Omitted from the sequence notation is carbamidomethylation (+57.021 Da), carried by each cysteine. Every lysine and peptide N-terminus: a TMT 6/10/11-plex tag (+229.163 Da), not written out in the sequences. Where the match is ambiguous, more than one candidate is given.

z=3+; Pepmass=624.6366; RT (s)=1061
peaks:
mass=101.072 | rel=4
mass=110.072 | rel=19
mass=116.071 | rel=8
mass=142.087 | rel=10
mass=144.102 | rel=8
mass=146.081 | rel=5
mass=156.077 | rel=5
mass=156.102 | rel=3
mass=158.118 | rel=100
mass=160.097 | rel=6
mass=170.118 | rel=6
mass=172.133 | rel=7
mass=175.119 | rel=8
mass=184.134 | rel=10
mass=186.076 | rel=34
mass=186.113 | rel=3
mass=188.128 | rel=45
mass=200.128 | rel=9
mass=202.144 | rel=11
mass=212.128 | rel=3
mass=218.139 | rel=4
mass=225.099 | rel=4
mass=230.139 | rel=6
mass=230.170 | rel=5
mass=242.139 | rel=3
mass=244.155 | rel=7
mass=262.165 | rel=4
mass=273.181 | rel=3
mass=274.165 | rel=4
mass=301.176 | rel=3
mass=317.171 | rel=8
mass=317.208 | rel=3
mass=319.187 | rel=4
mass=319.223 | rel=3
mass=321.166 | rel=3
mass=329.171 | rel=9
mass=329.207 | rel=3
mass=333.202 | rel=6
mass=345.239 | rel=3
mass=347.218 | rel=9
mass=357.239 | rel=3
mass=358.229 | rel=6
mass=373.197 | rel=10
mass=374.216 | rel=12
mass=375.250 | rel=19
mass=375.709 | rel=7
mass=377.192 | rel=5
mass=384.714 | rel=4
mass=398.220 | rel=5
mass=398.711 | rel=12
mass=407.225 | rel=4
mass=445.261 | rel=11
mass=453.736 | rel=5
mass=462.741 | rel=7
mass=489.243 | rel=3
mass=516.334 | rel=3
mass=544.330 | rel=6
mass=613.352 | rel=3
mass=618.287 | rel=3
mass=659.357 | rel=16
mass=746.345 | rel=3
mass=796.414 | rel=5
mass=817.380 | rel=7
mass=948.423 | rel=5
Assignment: QSVN(deam)HQMAQEDAQR
P(correct): 99%
Formula: C72[13C]4H123N24[15N]O28S; Bonds covered: 12 of 13; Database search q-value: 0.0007; Organism: Mus musculus; Neutral mass: 1870.888 Da
Fragment assignments:
mz,ion
101.072,imm. Q
110.072,imm. H
175.119,y1
230.170,whole tag
358.229,b1
374.216,y3
398.711,b5 2+
445.261,b2
453.736,b6-H2O 2+
462.741,b6 2+
489.243,y4
516.334,a3
544.330,b3
618.287,y5
659.357,b4
746.345,y6
796.414,b5
817.380,y7
948.423,y8

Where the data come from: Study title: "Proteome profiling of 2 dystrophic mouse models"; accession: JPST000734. Sample species: Mus musculus. Experimental condition: strain: C57BL/6 background; material: tibialis anterior muscle; health: mixed: healthy and Duchenne muscular dystrophy models; time: 16 weeks of age; multiplexed genotypes: wild type, mdx, mdx52 (3 mice each); fraction: IEF fraction 41. The proteins had been digested by trypsin. Instrument: Q Exactive; fragmentation: HCD.